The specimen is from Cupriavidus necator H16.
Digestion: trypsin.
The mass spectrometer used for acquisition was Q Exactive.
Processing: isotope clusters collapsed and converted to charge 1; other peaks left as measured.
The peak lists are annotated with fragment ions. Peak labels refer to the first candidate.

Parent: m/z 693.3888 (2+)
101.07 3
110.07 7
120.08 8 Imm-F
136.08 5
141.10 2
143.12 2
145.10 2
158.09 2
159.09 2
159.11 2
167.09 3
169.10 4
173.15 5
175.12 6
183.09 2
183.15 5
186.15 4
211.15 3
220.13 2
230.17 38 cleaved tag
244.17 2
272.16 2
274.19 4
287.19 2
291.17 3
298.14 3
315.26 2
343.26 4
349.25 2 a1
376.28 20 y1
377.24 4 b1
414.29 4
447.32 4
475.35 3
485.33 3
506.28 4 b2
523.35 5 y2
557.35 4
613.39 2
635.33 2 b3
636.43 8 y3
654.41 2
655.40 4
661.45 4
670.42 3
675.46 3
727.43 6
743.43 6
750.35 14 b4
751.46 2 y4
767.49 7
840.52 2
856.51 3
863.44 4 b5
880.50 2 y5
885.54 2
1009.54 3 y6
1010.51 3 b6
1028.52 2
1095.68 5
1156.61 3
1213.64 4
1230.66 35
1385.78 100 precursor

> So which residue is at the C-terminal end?
Lysine, symbol K.

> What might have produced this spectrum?
- [TMT6plex]-FEEDLFK[TMT6plex] | confident, 99%

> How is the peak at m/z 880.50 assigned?
Identity of m/z 880.50: y5 - the last 5 residues (EDLFK), charge 1+.

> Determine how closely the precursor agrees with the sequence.
Calculated m/z: 693.3895; error: -1.0 ppm.

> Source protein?
Serine--tRNA ligase (serS, Q0KDK9), residues 212 to 218.

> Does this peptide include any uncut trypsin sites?
Count: 0.